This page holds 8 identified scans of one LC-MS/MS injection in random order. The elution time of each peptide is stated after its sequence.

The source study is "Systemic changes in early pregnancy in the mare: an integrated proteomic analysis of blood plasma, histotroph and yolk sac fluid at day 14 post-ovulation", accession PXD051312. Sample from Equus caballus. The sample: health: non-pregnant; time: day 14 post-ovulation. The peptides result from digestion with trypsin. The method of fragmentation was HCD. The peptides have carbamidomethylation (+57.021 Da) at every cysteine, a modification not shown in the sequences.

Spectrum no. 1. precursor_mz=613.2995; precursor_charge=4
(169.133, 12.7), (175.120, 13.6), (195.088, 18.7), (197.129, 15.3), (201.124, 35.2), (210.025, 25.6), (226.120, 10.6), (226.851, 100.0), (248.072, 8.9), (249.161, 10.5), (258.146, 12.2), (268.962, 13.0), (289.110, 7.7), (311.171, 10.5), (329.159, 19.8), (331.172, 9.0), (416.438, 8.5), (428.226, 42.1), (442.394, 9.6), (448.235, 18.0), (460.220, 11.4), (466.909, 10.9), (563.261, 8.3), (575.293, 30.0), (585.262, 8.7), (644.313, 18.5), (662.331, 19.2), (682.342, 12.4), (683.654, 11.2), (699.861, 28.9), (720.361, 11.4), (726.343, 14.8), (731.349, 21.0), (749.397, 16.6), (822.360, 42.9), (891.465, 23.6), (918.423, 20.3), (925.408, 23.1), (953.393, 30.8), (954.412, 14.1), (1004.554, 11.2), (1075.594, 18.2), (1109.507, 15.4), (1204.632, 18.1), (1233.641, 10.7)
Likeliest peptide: RGDVFSCMVGHEALPRDFTQK
Confidence: high
Fragment matches: 822.360 (b7) | 428.226 (b4) | 953.393 (b8) | 575.293 (b5) | 699.861 (y12++) | 891.465 (y7) | 925.408 (a8) | 329.159 (b3) | 662.331 (b6) | 195.088 (internal GH) | 644.313 (b6-H2O) | 1075.594 (y9) | 1204.632 (y10) | 749.397 (y13++) | 1109.507 (b10) | 258.146 (y2-NH3) | 1004.554 (y8) | 466.909 (y12+++) | 248.072 (internal SC)
RT (min): 50.6

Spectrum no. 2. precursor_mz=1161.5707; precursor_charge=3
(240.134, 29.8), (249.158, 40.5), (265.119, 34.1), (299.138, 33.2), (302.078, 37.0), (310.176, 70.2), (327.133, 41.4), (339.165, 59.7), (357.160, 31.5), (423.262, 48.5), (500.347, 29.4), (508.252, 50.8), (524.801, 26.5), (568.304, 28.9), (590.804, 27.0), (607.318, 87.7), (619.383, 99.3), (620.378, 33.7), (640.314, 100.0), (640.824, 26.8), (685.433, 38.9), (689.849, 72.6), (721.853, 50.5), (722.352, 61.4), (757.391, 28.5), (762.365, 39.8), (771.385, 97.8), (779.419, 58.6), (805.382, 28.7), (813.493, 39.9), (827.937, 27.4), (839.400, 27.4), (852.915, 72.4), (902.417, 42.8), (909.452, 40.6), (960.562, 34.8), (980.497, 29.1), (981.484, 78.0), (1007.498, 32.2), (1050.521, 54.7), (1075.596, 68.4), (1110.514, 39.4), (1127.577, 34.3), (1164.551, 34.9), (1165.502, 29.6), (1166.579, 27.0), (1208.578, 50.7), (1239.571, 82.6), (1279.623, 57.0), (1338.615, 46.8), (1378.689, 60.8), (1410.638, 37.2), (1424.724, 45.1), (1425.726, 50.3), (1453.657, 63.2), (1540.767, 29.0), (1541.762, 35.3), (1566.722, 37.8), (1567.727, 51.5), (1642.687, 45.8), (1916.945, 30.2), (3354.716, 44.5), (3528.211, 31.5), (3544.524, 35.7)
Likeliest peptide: IADAHVDKAESAAVYYLVLDVEESDCPVLYK
Confidence: high
Fragment matches: 640.314 (b13++) | 619.383 (y5) | 771.385 (b15++) | 607.318 (b6) | 1239.571 (y10) | 981.484 (y8) | 689.849 (b14++) | 852.915 (b16++) | 310.176 (y2) | 1453.657 (y12) | 722.352 (b7) | 1378.689 (b14) | 779.419 (y6) | 1279.623 (b13) | 1050.521 (b10) | 1567.727 (y13 isotope) | 508.252 (b5) | 1208.578 (b12) | 423.262 (y3) | 1338.615 (y11) | 327.133 (internal YY) | 909.452 (b17++) | 762.365 (b15-H2O++) | 1110.514 (y9) | 1566.722 (y13) | 1541.762 (b15) | 299.138 (internal YY-CO) | 357.160 (internal CPV) | 1916.945 (b18)
RT (min): 86.3

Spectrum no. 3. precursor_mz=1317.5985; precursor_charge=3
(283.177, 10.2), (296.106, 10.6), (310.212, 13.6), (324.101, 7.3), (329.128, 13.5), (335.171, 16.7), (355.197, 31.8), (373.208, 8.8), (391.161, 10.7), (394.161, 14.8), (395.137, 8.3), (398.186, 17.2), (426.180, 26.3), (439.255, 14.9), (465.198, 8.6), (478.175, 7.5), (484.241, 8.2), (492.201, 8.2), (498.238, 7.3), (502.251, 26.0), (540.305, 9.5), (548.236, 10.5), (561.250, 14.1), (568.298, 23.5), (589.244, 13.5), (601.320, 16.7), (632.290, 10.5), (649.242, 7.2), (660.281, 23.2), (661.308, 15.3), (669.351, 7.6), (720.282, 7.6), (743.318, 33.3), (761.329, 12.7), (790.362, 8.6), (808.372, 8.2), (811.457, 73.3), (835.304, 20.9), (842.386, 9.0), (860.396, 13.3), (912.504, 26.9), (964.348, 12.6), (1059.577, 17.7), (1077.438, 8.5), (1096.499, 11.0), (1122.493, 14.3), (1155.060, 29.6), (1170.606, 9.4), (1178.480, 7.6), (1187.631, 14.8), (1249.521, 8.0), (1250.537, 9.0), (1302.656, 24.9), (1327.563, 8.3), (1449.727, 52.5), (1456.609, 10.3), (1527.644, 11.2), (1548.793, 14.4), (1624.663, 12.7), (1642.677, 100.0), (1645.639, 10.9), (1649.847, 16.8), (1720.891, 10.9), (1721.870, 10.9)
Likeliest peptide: TYEATLEKCCAEADPPACYATVFDQFTPLVEEPK
Confidence: high
Fragment matches: 1642.677 (b14) | 811.457 (y7) | 1449.727 (y12) | 355.197 (y3-H2O) | 1155.060 (y20++) | 912.504 (y8) | 426.180 (internal PPAC) | 502.251 (y4) | 1302.656 (y11) | 568.298 (internal PLVEE) | 660.281 (internal PPACYA) | 1059.577 (y9) | 1649.847 (y14) | 601.320 (y5) | 439.255 (internal PLVE) | 1187.631 (y10) | 394.161 (b3) | 1548.793 (y13) | 310.212 (internal PLV) | 329.128 (internal PAC) | 589.244 (internal PPACY) | 1624.663 (b14-H2O) | 1527.644 (b13) | 1096.499 (b9) | 1720.891 (y15) | 391.161 (internal FDQ) | 296.106 (internal CY-CO) | 548.236 (b5-H2O) | 1456.609 (b12) | 1170.606 (y10-NH3) | 373.208 (y3) | 465.198 (b4) | 790.362 (b7-H2O) | 1327.563 (b11) | 395.137 (internal ACY) | 484.241 (y4-H2O) | 808.372 (b7) | 324.101 (internal CY)
RT (min): 82.1

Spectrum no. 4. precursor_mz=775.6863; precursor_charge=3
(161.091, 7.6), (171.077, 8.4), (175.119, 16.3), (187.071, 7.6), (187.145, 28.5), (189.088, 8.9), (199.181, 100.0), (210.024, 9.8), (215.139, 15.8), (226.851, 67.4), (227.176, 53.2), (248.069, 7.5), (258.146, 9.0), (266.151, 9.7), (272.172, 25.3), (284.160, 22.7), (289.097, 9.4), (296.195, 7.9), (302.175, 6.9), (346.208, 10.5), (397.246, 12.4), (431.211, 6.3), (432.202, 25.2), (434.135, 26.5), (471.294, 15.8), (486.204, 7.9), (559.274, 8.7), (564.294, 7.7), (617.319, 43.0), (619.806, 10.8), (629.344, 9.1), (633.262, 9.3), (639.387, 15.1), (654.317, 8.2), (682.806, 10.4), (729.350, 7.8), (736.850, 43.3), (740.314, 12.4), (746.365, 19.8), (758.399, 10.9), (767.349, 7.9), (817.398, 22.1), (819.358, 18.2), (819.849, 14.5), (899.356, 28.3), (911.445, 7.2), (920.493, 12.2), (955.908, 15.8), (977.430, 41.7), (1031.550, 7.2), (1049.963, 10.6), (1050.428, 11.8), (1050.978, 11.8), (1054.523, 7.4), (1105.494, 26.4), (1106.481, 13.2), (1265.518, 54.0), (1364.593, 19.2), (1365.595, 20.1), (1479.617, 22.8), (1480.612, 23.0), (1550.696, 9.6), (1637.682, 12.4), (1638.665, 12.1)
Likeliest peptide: LLSTLCSADVCQCAEGKCPR
Confidence: high
Fragment matches: 199.181 (a2) | 1265.518 (y10) | 227.176 (b2) | 617.319 (y5) | 977.430 (y8) | 187.145 (internal TL-CO) | 899.356 (y15++) | 434.135 (internal CSAD) | 1105.494 (y9) | 272.172 (y2) | 432.202 (y3) | 1480.612 (y12 isotope) | 1479.617 (y12) | 817.398 (y7) | 1365.595 (y11 isotope) | 746.365 (y6) | 1364.593 (y11) | 175.119 (y1) | 955.908 (y16++) | 215.139 (internal TL) | 1106.481 (y19++) | 397.246 (b4-H2O) | 1637.682 (y14) | 740.314 (y12++) | 682.806 (y11++) | 289.097 (internal CQ) | 633.262 (y10++) | 189.088 (internal ST) | 171.077 (internal ST-H2O) | 296.195 (b3-H2O) | 161.091 (internal ST-CO) | 187.071 (internal AD) | 248.069 (internal CS)
RT (min): 42.3

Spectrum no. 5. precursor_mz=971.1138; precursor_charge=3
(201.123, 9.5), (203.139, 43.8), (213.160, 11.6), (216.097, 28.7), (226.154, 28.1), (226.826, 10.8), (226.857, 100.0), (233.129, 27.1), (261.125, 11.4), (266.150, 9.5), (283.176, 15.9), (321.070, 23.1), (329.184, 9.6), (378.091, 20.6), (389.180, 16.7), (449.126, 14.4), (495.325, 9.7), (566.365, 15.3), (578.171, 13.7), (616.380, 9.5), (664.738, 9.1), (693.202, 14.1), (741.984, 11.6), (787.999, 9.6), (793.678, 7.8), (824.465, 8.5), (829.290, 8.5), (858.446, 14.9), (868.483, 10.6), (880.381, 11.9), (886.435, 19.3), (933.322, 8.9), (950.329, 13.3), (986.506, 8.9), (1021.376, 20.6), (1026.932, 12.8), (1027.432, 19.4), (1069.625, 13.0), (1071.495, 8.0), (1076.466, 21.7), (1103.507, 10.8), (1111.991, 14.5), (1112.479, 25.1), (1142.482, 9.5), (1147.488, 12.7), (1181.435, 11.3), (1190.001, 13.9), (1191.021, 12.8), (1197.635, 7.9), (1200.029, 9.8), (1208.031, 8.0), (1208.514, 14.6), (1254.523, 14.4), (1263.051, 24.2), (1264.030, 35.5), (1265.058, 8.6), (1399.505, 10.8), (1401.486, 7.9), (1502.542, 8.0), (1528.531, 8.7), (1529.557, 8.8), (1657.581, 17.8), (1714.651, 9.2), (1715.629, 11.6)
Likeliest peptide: CCGAEDKEACFAEEGPKLVASSQLALA
Confidence: high
Fragment matches: 203.139 (y2) | 1263.051 (b23++) | 321.070 (b2) | 1076.466 (b19++) | 378.091 (b3) | 1021.376 (b9) | 1027.432 (b18++ isotope) | 1657.581 (b14) | 283.176 (internal GPK) | 1111.991 (b20++) | 1254.523 (b23-NH3++) | 449.126 (b4) | 693.202 (b6) | 1190.001 (b22-H2O++) | 578.171 (b5) | 950.329 (b8) | 1026.932 (b18++) | 1399.505 (b12) | 329.184 (internal KEA) | 664.738 (b11++) | 933.322 (b8-NH3) | 1528.531 (b13) | 829.290 (b14++)
RT (min): 72.4

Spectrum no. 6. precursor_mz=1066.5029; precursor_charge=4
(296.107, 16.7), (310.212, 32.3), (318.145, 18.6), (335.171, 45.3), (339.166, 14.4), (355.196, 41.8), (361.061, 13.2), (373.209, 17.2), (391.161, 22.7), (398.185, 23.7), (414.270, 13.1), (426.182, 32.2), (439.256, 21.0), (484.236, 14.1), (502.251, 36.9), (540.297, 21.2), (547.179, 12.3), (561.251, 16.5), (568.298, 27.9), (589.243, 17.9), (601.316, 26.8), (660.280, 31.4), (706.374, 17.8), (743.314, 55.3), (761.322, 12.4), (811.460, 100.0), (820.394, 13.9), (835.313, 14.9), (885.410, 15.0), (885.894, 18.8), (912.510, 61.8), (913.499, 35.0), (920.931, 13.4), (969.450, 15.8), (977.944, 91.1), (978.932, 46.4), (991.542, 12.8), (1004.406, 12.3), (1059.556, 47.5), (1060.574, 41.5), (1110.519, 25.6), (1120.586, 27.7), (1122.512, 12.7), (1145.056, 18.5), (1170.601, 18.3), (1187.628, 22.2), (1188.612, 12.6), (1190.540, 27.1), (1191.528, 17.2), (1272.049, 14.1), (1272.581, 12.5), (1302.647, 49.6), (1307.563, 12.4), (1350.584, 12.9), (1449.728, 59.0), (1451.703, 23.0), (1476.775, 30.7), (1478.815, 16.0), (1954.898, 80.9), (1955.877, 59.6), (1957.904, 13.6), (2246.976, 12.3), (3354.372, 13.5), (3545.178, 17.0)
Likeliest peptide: IAKTYEATLEKCCAEADPPACYATVFDQFTPLVEEPK
Confidence: high
Fragment matches: 811.460 (y7) | 977.944 (b17++) | 1954.898 (b17) | 912.510 (y8) | 1449.728 (y12) | 1302.647 (y11) | 1059.556 (y9) | 355.196 (y3-H2O) | 502.251 (y4) | 310.212 (internal PLV) | 426.182 (internal PPAC) | 660.280 (internal PPACYA) | 568.298 (internal PLVEE) | 1120.586 (b10) | 1190.540 (b21++) | 601.316 (y5) | 1110.519 (b20++) | 391.161 (internal FDQ) | 1187.628 (y10) | 439.256 (internal PLVE) | 1170.601 (y10-NH3) | 589.243 (internal PPACY) | 706.374 (b6) | 373.209 (y3) | 969.450 (b17-NH3++) | 484.236 (y4-H2O) | 1272.049 (b22++) | 820.394 (b14++) | 414.270 (b4) | 991.542 (b9) | 1307.563 (b23++)
RT (min): 76.8

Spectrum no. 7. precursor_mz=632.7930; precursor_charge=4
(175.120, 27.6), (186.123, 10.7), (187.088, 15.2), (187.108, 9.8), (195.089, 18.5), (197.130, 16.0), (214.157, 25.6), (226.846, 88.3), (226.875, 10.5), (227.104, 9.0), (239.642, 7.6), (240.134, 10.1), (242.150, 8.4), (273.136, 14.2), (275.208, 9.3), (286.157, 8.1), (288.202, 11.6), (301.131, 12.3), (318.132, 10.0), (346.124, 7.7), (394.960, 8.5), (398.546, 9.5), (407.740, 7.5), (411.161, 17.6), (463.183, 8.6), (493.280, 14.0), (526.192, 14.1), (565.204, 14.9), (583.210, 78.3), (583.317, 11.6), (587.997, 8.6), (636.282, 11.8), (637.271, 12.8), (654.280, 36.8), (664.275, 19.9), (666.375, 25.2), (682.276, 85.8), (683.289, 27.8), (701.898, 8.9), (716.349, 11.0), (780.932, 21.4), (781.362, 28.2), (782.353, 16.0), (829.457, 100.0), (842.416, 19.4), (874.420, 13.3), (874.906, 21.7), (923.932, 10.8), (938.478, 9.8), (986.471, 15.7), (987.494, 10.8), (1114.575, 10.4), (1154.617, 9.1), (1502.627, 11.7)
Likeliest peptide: HGTDDGVVWM(+15.99)NWKGSWYSMKK
Confidence: fairly high
Fragment matches: 682.276 (b7) | 583.210 (b6) | 654.280 (a7) | 781.362 (b8) | 664.275 (b7-H2O) | 842.416 (y6) | 195.089 (b2) | 411.161 (b4) | 986.471 (y8) | 565.204 (b6-H2O) | 526.192 (b5) | 493.280 (y4) | 874.420 (y13++) | 923.932 (y14++) | 1114.575 (y9) | 275.208 (y2)
RT (min): 57.1

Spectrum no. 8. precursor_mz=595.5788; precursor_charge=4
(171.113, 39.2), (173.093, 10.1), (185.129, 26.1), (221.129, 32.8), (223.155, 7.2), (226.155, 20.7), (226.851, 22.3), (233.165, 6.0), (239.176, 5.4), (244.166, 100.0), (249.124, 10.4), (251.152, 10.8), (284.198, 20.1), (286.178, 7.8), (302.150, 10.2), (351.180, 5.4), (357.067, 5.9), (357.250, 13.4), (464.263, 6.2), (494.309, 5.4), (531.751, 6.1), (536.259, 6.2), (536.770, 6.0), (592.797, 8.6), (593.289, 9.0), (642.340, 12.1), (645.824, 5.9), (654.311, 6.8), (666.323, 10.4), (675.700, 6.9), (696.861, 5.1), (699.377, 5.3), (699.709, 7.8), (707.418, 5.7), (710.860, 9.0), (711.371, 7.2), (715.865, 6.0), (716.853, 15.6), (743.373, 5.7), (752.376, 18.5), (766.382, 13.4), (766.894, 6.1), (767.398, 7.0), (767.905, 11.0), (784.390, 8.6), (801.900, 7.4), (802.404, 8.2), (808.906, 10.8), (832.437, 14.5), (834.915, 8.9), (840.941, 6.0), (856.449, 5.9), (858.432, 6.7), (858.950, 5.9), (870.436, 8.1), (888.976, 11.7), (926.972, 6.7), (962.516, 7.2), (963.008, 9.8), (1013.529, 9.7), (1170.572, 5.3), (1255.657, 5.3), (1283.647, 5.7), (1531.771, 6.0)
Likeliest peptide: GILATFLENRHSSFVNVHLPK
Confidence: high
Fragment matches: 244.166 (y2) | 171.113 (b2) | 226.155 (y2-H2O) | 284.198 (b3) | 832.437 (y14++) | 357.250 (y3) | 888.976 (y15++) | 767.905 (y13++) | 699.709 (y18+++ isotope) | 286.178 (internal LAT) | 962.516 (y16++) | 675.700 (y17+++) | 464.263 (internal NVHL) | 707.418 (y6) | 351.180 (internal NVH) | 494.309 (y4) | 699.377 (y18+++)
RT (min): 65.1